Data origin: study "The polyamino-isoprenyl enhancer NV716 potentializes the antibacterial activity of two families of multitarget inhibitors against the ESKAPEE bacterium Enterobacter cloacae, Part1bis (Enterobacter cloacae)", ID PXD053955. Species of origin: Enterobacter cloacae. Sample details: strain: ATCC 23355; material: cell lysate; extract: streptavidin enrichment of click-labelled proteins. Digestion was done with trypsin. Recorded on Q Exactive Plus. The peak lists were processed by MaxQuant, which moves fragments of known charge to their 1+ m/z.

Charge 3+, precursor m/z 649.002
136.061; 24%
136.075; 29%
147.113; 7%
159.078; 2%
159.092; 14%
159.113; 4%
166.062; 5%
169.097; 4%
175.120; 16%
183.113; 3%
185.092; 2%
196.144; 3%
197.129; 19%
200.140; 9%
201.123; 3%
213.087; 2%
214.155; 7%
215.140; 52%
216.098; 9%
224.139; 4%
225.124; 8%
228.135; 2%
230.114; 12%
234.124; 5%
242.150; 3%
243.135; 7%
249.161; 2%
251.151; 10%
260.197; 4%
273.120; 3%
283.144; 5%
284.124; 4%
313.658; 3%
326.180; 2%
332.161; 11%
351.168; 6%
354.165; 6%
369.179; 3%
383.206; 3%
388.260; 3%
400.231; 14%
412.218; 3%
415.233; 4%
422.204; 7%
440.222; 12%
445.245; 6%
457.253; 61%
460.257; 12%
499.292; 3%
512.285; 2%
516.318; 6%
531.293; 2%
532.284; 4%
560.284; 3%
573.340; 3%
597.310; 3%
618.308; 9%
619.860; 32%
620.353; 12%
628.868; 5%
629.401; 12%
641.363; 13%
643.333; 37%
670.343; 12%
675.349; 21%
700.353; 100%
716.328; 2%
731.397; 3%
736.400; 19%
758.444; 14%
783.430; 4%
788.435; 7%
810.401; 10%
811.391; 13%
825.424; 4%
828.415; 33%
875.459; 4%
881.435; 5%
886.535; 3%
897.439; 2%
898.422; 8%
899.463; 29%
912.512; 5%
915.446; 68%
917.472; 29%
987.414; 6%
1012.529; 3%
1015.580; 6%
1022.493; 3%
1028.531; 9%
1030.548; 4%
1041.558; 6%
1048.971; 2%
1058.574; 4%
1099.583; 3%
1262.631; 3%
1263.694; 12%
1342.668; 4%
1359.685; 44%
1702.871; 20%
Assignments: y(1) +R = 175.120, y(3) +PQ = 400.231, y(4) +G = 457.253, y(5) +W = 643.333, y(6) +G = 700.353, y(7) +Q = 828.415, y(8) +S = 915.446, y(9) +I = 1028.531, y(11) +AY = 1262.631, y(12) +P = 1359.685, y(16) = 1702.871, b(2) +EI = 243.135, b(9) = 917.472, y(3)-NH3 = 383.206, y(5)-NH3 2+ = 313.658, y(7)-NH3 = 811.391, y(8)-H2O = 897.439, y(8)-NH3 = 898.422, y(12)-NH3 = 1342.668, b(2)-H2O = 225.124, b(4)-H2O = 369.179, b(8)-H2O = 736.400, b(9)-H2O = 899.463, b(11)-H2O = 1099.583, a(2) = 215.140, internal-SA = 159.078, internal-PA = 169.097, internal-IS-H2O = 183.113, internal-AK = 200.140, internal-IS = 201.123, internal-SQ = 216.098, internal-SQG = 273.120, internal-PAY = 332.161, internal-PAYI = 445.245, internal-KPAY = 460.257, Imm-Y = 136.075, Imm-W = 159.092
Putative peptide: EIGSAKPAYISQGWGPQR
Confidence in the match: very strong
Molecular formula: C87H133N25O26 | Bonds covered: 11 of 17 | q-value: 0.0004 | Stretches of unproven order: E1-I2, G3-K6, A8-Y9, P16-Q17